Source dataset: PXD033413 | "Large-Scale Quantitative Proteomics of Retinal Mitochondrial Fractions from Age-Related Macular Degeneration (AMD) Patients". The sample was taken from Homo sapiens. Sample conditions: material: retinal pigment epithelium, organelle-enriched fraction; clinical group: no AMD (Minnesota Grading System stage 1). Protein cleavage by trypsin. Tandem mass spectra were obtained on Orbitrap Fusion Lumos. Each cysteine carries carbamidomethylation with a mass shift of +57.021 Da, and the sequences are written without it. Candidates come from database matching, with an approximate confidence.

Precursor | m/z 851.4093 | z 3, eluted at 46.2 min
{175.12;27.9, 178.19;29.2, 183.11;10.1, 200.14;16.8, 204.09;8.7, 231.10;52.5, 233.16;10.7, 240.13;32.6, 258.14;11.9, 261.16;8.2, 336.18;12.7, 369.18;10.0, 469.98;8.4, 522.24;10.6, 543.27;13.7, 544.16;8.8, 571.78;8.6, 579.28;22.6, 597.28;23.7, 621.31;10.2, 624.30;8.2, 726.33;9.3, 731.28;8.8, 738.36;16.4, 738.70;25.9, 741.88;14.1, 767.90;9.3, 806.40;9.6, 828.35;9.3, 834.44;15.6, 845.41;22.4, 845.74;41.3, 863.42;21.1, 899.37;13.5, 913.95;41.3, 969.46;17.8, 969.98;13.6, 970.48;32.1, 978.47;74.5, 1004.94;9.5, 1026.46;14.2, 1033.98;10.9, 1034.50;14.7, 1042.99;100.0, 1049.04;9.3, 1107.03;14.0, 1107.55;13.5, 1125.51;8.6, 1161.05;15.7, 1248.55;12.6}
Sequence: (-17.03)-QVEKEETNEIQVVNEEPQRDR, 99%
PTMs: cyclisation to pyroglutamate on the N-terminus
Theoretical neutral mass: 2551.2150 Da
Cleavages seen: 12 of 20
Taxon: Homo sapiens
Measured neutral mass: 2551.206 Da
Residues whose order the peaks leave open: Q1-E3, I10-Q11, N14-E16, P17-D20
Annotation:
ion	m/z
y1	175.12
y5++	336.18
y8++	522.24
y9++	571.78
y10++	621.31
y12++	741.88
y13++	806.40
y14++	863.42
y15++	913.95
y16++	978.47
y17++	1042.99
y18++	1107.03
y18+++	738.36
b5	597.28
b6	726.33
y8-NH3	1026.46
y9-NH3	1125.51
y16-H2O++	969.46
y17-H2O++	1033.98
b5-H2O	579.28
a2	183.11
parent-H2O+++	845.41
parent-NH3+++	845.74
internal-ET	231.10
internal-EK-H2O	240.13
internal-EK	258.14
y18+++ isotope	738.70